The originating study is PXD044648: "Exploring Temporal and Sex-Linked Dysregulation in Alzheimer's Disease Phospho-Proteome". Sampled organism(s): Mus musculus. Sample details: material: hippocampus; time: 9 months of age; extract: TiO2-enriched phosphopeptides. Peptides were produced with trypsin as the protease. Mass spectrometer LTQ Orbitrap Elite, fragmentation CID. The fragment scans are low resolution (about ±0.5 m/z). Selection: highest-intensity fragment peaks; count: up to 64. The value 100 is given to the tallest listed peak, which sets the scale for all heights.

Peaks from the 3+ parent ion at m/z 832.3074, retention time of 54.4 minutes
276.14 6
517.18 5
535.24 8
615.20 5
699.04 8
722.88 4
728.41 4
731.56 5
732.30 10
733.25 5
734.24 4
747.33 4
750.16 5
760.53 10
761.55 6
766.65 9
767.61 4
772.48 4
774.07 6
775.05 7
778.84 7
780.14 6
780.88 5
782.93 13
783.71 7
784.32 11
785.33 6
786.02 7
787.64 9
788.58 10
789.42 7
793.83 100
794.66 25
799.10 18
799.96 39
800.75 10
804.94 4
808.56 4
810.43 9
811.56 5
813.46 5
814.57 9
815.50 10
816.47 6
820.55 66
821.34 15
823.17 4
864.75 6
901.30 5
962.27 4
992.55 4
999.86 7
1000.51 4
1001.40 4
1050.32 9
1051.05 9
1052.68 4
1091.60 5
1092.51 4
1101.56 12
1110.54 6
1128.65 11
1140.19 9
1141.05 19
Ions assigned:
y2: 276.14
y5: 535.24
b8: 1001.40
b19²⁺: 1110.54
y5-H2O: 517.18
y7-H2O: 732.30
b12-H3PO4²⁺: 731.56
b19-H2O²⁺: 1101.56
y19²⁺ or a9: 1140.19
parent-H3PO4³⁺: 799.96
y7-H2O iso1: 733.25
Sequence: QSPDEFC[Carbamidomethyl]HS[Phospho]DFEDASQGSDTR
P(correct): 75%
Competing matches: QS[Phospho]PDEFC[Carbamidomethyl]HSDFEDASQGSDTR 20%
Protein: BTB/POZ domain-containing protein KCTD16 (Kctd16, Q5DTY9) | Species: Mus musculus